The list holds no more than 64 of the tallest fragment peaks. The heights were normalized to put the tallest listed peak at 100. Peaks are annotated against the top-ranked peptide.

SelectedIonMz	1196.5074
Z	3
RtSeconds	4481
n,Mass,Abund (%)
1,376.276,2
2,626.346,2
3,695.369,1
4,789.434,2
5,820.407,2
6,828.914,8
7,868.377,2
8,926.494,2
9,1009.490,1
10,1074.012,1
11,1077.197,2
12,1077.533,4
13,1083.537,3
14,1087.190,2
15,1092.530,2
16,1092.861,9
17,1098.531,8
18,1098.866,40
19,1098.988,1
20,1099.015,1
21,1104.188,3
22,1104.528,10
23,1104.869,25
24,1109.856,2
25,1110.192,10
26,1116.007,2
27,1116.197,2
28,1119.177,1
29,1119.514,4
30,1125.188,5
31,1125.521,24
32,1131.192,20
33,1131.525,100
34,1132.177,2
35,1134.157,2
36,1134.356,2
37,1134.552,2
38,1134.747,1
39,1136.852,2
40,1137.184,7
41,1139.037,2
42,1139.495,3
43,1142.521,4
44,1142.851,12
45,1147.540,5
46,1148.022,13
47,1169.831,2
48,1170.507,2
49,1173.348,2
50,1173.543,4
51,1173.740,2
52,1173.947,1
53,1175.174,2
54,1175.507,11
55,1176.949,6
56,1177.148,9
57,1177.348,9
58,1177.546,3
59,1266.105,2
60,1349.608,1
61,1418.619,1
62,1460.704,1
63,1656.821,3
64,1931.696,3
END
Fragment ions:
376.28: y1
626.35: b4-H3PO4
789.43: y4
820.41: y11-NH3^2+
828.91: y11^2+
926.49: y5
1175.17: precursor-CH4SO^3+
1460.70: y9
1656.82: y11
1931.70: b13
Rank 1: [+229.1629]-NVNS[+79.9663]S[+79.9663]S[+79.9663]NNREM[+15.9949]NVPVQENYHSYYK[+229.1629], favoured

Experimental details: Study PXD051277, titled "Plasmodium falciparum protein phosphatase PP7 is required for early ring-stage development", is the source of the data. organism=Plasmodium falciparum 3D7. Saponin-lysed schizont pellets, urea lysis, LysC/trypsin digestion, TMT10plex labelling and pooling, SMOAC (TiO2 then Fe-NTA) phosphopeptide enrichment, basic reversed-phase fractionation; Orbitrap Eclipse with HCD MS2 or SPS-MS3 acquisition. Sample conditions: strain: 3D7 DiCre PP7-HA:loxP; material: schizonts (saponin-lysed parasite pellet); medium: RPMI 1640 with Albumax II in human erythrocytes; extract: SMOAC phosphopeptide enrichment, basic reversed-phase fractionation; tmt channels: vehicle (DMSO) vs rapamycin-induced PP7 disruption, 5 each; fraction: fraction 4. For digestion, trypsin was used. Recorded with CID fragmentation (instrument: Orbitrap Eclipse).